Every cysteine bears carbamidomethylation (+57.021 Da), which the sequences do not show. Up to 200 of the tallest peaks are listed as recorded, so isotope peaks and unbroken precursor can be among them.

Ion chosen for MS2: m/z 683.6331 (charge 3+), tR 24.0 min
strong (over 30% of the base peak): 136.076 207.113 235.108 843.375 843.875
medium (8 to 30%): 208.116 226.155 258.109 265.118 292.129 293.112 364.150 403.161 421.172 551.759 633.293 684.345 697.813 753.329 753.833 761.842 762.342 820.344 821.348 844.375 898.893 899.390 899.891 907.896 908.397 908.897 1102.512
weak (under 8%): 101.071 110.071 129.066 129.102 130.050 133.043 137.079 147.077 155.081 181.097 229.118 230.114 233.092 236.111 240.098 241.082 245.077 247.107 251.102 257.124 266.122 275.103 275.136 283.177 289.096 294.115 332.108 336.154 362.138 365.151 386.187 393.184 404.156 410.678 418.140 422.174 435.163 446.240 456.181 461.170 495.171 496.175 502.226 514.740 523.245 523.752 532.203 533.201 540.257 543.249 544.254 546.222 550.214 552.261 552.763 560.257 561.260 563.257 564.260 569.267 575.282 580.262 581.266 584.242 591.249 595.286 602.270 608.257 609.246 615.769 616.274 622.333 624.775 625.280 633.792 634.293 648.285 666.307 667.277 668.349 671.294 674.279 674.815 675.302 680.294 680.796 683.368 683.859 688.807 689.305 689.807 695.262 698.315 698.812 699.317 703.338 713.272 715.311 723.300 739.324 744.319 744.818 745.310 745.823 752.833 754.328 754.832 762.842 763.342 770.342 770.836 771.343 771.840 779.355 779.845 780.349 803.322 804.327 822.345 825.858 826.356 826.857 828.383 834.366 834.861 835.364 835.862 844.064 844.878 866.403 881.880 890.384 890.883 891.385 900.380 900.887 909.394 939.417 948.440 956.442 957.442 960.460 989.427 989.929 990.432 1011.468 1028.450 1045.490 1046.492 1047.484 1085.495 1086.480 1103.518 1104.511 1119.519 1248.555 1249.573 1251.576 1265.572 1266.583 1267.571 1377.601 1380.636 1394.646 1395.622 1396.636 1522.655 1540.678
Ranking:
- AYEYQEYGPKPCKCQQ (prob. 99%)
Chemical formula: C89H129N23O29S2
Intensity explained: 79%
Bonds covered: 14 of 15
Neutral mass: 2047.877 Da
Order taken from the database: P11-C12
Fragment annotation:
m/z 147.08: y(1)
m/z 275.14: y(2)
m/z 435.16: y(3)
m/z 563.26: y(4)
m/z 820.34: y(6)
m/z 410.68: y(6)++
m/z 948.44: y(7)
m/z 1045.49: y(8)
m/z 523.25: y(8)++
m/z 1102.51: y(9)
m/z 551.76: y(9)++
m/z 1265.57: y(10)
m/z 633.29: y(10)++
m/z 697.81: y(11)++
m/z 761.84: y(12)++
m/z 843.38: y(13)++
m/z 907.90: y(14)++
m/z 989.43: y(15)++
m/z 235.11: b(2)
m/z 364.15: b(3)
m/z 129.07: y(1)-H2O
m/z 130.05: y(1)-NH3
m/z 257.12: y(2)-H2O
m/z 258.11: y(2)-NH3
m/z 418.14: y(3)-NH3
m/z 803.32: y(6)-NH3
m/z 514.74: y(8)-NH3++
m/z 1085.50: y(9)-NH3
m/z 543.25: y(9)-NH3++
m/z 1248.56: y(10)-NH3
m/z 624.78: y(10)-NH3++
m/z 1377.60: y(11)-NH3
m/z 688.81: y(11)-H2O++
m/z 689.31: y(11)-NH3++
m/z 752.83: y(12)-H2O++
m/z 753.33: y(12)-NH3++
m/z 834.37: y(13)-H2O++
m/z 834.86: y(13)-NH3++
m/z 898.89: y(14)-H2O++
m/z 899.39: y(14)-NH3++
m/z 207.11: a(2)
m/z 336.15: a(3)
m/z 155.08: GP internal
m/z 226.16: PK internal
m/z 265.12: YE-CO internal
m/z 275.10: YE-H2O internal
m/z 283.18: GPK internal
m/z 289.10: CQ internal
m/z 292.13: YQ internal
m/z 293.11: YE internal
m/z 386.19: KPC internal
m/z 403.16: EYQ-H2O internal
m/z 421.17: EYQ internal
m/z 446.24: YGPK internal
m/z 550.21: EYQE internal
m/z 674.28: PCKCQ internal
m/z 101.07: imm. Q
m/z 133.04: imm. C(cam)
m/z 136.08: imm. Y
m/z 137.08: imm. Y isotope
m/z 208.12: a(2) isotope
m/z 236.11: b(2) isotope
m/z 266.12: YE-CO internal isotope
m/z 294.12: YE internal isotope
m/z 365.15: b(3) isotope
m/z 422.17: EYQ internal isotope
m/z 523.75: y(8)++ isotope
m/z 552.26: y(9)++ isotope
m/z 552.76: y(9)++ 2nd isotope
m/z 564.26: y(4) isotope
m/z 625.28: y(10)-NH3++ isotope
m/z 633.79: y(10)++ isotope
m/z 634.29: y(10)++ 2nd isotope
m/z 689.81: y(11)-NH3++ isotope
m/z 698.32: y(11)++ isotope
m/z 698.81: y(11)++ 2nd isotope
m/z 699.32: y(11)++ 3rd isotope
m/z 753.83: y(12)-NH3++ isotope
m/z 754.33: y(12)-NH3++ 2nd isotope
m/z 754.83: y(12)-NH3++ 3rd isotope
m/z 762.34: y(12)++ isotope
m/z 762.84: y(12)++ 2nd isotope
m/z 763.34: y(12)++ 3rd isotope
m/z 804.33: y(6)-NH3 isotope
m/z 821.35: y(6) isotope
m/z 822.35: y(6) 2nd isotope
m/z 835.36: y(13)-NH3++ isotope
m/z 835.86: y(13)-NH3++ 2nd isotope
m/z 843.88: y(13)++ isotope
m/z 844.38: y(13)++ 2nd isotope
m/z 844.88: y(13)++ 3rd isotope
m/z 899.89: y(14)-NH3++ isotope
m/z 908.40: y(14)++ isotope
m/z 908.90: y(14)++ 2nd isotope
m/z 909.39: y(14)++ 3rd isotope
m/z 989.93: y(15)++ isotope
m/z 990.43: y(15)++ 2nd isotope
m/z 1046.49: y(8) isotope
m/z 1103.52: y(9) isotope
m/z 1266.58: y(10) isotope

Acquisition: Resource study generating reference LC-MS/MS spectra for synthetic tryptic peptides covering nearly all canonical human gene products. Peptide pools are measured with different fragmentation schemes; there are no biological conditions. Sample details: run type: standard. The peptide ions were fragmented by HCD. Sample: chemically synthesised peptides.